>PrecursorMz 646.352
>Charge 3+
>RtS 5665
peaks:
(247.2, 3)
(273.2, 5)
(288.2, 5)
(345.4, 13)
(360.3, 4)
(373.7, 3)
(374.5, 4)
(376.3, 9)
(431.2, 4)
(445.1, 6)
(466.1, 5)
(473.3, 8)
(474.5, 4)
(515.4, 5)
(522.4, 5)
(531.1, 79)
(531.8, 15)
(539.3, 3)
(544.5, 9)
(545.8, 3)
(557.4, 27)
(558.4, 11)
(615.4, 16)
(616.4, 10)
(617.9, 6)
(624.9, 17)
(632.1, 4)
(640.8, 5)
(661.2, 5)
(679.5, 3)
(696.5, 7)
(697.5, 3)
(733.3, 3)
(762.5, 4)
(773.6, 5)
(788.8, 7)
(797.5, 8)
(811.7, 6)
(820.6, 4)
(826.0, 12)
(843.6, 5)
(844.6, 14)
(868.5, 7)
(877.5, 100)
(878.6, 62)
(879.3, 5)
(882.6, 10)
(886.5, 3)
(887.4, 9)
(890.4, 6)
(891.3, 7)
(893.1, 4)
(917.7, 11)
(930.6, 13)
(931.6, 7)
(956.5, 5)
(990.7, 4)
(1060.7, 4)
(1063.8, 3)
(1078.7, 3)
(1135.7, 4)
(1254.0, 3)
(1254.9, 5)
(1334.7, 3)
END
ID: (tmt)-DQAAFDLSFRPTALR (99%)
Modified residues: a TMT 6/10/11-plex tag on the N-terminus | Elemental formula: C84[13C]4H138N23[15N]O25 | Calculated monoisotopic mass: 1936.0370 Da | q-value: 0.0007 | Protein match: ADP-ribosylhydrolase like 1 (Adprhl1, A0A0N4SVK8) | Order not fixed by the main ion series: S8-R10, P11-A13, L14-R15
Peak assignments: {"877.5": "b6", "531.1": "y9++", "878.6": "b6 isotope", "557.4": "y5", "615.4": "b4", "531.8": "y14+++", "930.6": "y8-NH3", "345.4": "b1", "558.4": "y5 isotope", "544.5": "b3", "473.3": "b2", "696.5": "y6-NH3", "931.6": "y8-NH3 isotope", "843.6": "y7-NH3", "288.2": "y2", "762.5": "b5", "1060.7": "y9", "990.7": "b7"}

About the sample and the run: Species: Mus musculus. Cross-sectional aging study of hearts from genetically diverse Diversity Outbred mice at 6, 12 and 18 months of age, combining transcriptome and TMT proteome data to find age-related changes and genetic loci modulating them. Ten mice of mixed age and sex were labelled per TMT 10-plex batch, and each batch was fractionated. Sample details: strain: Diversity Outbred; material: heart; mixed in run: 10 mice of ages 6, 12 and 18 months, both sexes. Cleaved with trypsin. Fragmentation by CID; spectra measured on Orbitrap Fusion. Fragment tolerance: 0.5 m/z.